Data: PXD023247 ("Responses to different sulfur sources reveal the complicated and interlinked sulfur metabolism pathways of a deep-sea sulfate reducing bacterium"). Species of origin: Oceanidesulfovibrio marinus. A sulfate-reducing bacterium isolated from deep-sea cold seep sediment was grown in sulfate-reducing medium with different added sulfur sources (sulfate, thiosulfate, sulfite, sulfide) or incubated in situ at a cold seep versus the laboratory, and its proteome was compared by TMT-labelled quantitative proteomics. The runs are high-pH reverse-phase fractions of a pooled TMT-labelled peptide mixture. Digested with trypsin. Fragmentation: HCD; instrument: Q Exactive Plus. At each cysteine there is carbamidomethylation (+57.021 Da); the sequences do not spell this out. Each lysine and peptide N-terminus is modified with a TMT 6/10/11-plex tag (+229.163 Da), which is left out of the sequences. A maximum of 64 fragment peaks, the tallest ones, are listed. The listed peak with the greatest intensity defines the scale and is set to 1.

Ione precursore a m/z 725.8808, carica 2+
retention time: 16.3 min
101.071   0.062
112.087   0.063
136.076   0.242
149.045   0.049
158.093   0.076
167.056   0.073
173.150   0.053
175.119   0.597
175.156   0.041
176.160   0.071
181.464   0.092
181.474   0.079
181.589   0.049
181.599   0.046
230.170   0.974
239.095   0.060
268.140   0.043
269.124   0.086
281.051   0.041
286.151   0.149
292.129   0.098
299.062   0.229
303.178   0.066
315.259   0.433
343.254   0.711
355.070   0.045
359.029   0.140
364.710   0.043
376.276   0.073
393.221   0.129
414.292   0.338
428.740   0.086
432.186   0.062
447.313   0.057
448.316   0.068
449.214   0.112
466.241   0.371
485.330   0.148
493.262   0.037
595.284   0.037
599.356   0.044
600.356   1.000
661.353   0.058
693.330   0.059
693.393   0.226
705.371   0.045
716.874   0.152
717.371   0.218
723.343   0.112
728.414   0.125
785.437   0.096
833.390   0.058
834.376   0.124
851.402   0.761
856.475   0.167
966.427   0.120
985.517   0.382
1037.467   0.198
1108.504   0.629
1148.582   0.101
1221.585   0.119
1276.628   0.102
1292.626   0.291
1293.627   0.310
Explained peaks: 175.119 (y1) | 303.178 (y2) | 466.241 (y3) | 595.284 (y4) | 723.343 (y6) | 851.402 (y7) | 966.427 (y8) | 1037.467 (y9) | 1108.504 (y10) | 343.254 (b1) | 414.292 (b2) | 485.330 (b3) | 600.356 (b4) | 728.414 (b5) | 785.437 (b6) | 856.475 (b7) | 985.517 (b8) | 1148.582 (b9) | 1276.628 (b10) | 158.093 (y1-17) | 286.151 (y2-17) | 449.214 (y3-17) | 833.390 (y7-18) | 834.376 (y7-17) | 315.259 (a1) | 716.874 (precursor-18^2+) | 717.371 (precursor-17^2+) | 292.129 (YQ internal) | 101.071 (imm. Q) | 112.087 (imm. R-17) | 136.076 (imm. Y) | 230.170 (intact tag)
Peptide: IAADQGAEYQR
Chance of being right: 99%
Elemental formula: C59[13C]4H100N17[15N]O21
From protein: 3-isopropylmalate dehydratase large subunit (leuC, A0A6P1ZH56)
Location: 249-259
Organism: Oceanidesulfovibrio marinus